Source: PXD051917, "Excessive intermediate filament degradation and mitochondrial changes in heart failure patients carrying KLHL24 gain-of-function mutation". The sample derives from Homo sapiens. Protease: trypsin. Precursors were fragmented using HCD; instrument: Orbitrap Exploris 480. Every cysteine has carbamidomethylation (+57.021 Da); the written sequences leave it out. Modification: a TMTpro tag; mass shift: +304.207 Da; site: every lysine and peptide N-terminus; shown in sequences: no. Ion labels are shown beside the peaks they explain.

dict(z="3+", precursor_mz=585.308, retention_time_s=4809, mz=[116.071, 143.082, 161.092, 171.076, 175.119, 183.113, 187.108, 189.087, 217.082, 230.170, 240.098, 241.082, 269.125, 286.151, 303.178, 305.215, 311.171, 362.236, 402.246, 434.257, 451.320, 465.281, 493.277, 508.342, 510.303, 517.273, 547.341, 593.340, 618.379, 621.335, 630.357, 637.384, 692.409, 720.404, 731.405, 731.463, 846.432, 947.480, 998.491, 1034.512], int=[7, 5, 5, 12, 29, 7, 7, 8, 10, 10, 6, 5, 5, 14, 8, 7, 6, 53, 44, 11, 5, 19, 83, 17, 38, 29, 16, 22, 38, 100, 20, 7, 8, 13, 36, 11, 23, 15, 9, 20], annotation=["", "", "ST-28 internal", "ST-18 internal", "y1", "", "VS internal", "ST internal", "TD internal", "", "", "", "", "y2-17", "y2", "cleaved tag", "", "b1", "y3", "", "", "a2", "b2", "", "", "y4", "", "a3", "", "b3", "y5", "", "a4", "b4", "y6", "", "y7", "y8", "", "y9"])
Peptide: GMQVSTDTLDVQR
Match confidence: 99%
Modifications: only the fixed ones
Chemical formula: C66[13C]7H125N19[15N]2O26S
Theoretical neutral mass: 1752.9001 Da
Share of listed intensity explained: 74%
Bond coverage: 12 of 12
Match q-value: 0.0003
Protein's organism: Homo sapiens
Measured neutral mass: 1752.902 Da
Order taken from the database: none